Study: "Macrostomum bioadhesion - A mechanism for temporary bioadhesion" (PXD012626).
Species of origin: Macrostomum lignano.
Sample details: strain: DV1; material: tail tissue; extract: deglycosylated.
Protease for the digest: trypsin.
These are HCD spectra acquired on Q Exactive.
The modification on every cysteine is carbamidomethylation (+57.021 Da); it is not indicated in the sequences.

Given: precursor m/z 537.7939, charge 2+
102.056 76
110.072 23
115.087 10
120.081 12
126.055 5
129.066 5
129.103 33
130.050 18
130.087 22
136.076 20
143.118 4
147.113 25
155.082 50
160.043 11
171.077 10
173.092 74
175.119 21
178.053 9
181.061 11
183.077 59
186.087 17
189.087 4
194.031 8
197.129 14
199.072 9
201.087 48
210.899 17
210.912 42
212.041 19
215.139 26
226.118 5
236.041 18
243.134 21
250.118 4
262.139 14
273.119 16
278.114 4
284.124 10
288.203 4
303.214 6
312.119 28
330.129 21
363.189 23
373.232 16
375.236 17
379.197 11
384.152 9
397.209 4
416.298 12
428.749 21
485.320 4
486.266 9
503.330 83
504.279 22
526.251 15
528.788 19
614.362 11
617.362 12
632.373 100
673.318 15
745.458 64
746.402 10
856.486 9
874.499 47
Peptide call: EAELESLRK, 99%
Precursor error: +1.4 ppm
Intensity explained: 60%
Backbone bonds with an ion: 7 of 8
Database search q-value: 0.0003
Precursor neutral mass: 1073.573 Da
Order not shown by the fragments: E1-A2
Ion assignments: 147.113 y1; 303.214 y2; 416.298 y3; 503.330 y4; 632.373 y5; 745.458 y6; 373.232 y6++; 874.499 y7; 201.087 b2; 330.129 b3; 129.103 y1-H2O; 130.087 y1-NH3; 485.320 y4-H2O; 614.362 y5-H2O; 856.486 y7-H2O; 428.749 y7-H2O++; 183.077 b2-H2O; 312.119 b3-H2O; 102.056 a1; 173.092 a2; 528.788 parent-H2O++; 215.139 internal EL-CO; 243.134 internal EL; 486.266 internal ESLR